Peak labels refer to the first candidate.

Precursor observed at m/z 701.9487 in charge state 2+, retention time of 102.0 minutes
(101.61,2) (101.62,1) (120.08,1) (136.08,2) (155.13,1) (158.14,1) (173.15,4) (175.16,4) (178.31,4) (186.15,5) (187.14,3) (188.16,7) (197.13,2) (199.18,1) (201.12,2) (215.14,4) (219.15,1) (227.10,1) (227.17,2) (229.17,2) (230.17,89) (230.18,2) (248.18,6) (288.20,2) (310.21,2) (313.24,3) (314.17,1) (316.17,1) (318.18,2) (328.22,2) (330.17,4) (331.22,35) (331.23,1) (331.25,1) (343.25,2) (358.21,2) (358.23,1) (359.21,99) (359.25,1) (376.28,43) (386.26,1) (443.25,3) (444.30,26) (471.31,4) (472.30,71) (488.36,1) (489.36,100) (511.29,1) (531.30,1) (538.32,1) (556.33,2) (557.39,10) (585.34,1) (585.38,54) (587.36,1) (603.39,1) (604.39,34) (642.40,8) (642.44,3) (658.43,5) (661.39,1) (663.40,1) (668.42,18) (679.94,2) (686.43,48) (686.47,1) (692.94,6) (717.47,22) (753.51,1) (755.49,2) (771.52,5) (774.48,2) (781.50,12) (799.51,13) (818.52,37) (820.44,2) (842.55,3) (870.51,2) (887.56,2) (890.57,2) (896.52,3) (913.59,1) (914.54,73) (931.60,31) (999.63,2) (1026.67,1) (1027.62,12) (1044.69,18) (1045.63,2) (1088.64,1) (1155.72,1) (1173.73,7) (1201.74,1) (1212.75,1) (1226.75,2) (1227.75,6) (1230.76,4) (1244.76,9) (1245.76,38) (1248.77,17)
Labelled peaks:
376.28 y1 +K(+229.16)
489.36 y2 +L
604.39 y3 +D
717.47 y4 +I
818.52 y5 +T
931.60 y6 +L
1044.69 y7 +I
359.21 b1 +(+229.16)-E
472.30 b2 +I
585.38 b3 +L
686.43 b4 +T
799.51 b5 +I
914.54 b6 +D
1027.62 b7 +L
359.25 y1-NH3
587.36 y3-NH3
913.59 y6-H2O
1026.67 y7-H2O
668.42 b4-H2O
781.50 b5-H2O
896.52 b6-H2O
331.22 a1
444.30 a2
557.39 a3
658.43 a4
771.52 a5
999.63 a7
692.94 parent-H2O²⁺
187.14 LT-CO internal
197.13 LT-H2O internal
199.18 IL-CO internal
215.14 LT internal
227.17 IL internal
310.21 ILT-H2O internal
328.22 ILT internal
330.17 TID internal
443.25 LTID internal
230.17 intact tag
Interpretation: (+229.16)-EILTIDLK(+229.16)
Est. probability: 0.99
Mods: a TMT 6/10/11-plex tag on the N-terminus and a TMT 6/10/11-plex tag on K8 | Calculated monoisotopic mass: 1401.8849 Da | Mass error: -1.4 ppm | Intensity explained: 82% | Bond coverage: 7 of 7 | Protein: Sucrase-isomaltase, intestinal (Sis, F8VQM5) | Position in protein: 1796-1803 | Organism: Mus musculus | Observed mass: 1401.883 Da | Order not shown by the fragments: none

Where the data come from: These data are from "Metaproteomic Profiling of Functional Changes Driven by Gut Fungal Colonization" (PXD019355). Source organism: Mus musculus. Sample conditions: material: jejunal tissue. Proteins were proteolysed with trypsin. Instrument: Orbitrap Fusion Lumos; fragmentation: HCD.